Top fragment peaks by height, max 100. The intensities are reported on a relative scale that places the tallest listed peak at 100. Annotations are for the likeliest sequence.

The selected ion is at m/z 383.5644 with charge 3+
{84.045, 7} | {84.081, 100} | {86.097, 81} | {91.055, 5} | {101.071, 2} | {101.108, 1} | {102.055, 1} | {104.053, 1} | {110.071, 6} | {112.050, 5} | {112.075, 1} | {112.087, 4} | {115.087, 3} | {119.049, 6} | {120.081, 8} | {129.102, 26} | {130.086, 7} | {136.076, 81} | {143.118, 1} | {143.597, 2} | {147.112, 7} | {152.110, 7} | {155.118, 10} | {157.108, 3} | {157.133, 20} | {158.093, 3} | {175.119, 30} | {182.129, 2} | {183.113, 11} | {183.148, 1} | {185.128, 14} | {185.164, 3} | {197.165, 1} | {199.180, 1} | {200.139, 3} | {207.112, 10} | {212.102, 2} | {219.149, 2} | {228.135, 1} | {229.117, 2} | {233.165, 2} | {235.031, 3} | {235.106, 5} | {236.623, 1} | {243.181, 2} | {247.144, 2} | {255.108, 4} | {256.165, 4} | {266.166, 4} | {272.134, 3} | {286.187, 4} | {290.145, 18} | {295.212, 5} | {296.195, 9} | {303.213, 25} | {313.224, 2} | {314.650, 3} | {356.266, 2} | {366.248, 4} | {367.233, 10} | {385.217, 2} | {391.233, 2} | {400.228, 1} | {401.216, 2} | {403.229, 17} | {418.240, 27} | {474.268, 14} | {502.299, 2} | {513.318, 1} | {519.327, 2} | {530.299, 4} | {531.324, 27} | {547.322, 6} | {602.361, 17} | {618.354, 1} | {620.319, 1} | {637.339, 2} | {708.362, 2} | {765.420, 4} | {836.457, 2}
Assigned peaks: y1 +K (147.11), y2 +R (303.21), y2^2 (152.11), y3 +D (418.24), y4 +I (531.32), y4^2 (266.17), y5 +A (602.36), y6 +Y (765.42), y7 +A (836.46), b2 +KA (200.14), b3 +L (313.22), b5 +AY (547.32), b6 +A (618.35), y1-H2O (129.10), y1-NH3 (130.09), y2-NH3 (286.19), y2-NH3^2 (143.60), y3-H2O (400.23), y3-NH3 (401.22), y4-H2O (513.32), b2-H2O (182.13), b2-NH3 (183.11), b3-H2O (295.21), b3-NH3 (296.20), b4-H2O (366.25), b4-NH3 (367.23), b5-NH3 (530.30), a1 (101.11), a5 (519.33), internal-AL-CO (157.13), internal-AL (185.13), internal-AY-CO (207.11), internal-ID (229.12), internal-AY (235.11), internal-ALA (256.17), internal-DR (272.13), internal-IDR (385.22), immonium K-NH3 (84.08), immonium L/I (86.10), immonium R-NH3 (112.09), immonium Y (136.08)
Rank 1: KALAYAIDRK
Chance of being right: 0.99
Next best: none in contention
Elemental formula: C52H89N15O14
Precursor mass error: +0.0 ppm
Source protein: Oligopeptide-binding protein oppA (oppA, A0A0B6AJB9)
Location: 324-333
Taxon: Priestia megaterium
Precursor neutral mass: 1147.671 Da

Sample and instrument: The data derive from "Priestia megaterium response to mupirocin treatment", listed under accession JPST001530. Sample from Priestia megaterium NBRC 15308 = ATCC 14581. The study examines the expression of two isoleucyl-tRNA synthetase genes (ileS1, constitutive; ileS2, stress-induced and conferring mupirocin resistance) in Priestia megaterium. Cells were grown under control conditions and with mupirocin, and their proteomes were analysed. The sample: strain: NBRC 15308 (ATCC 14581). The digestion used trypsin. Tandem mass spectra were obtained on Q Exactive.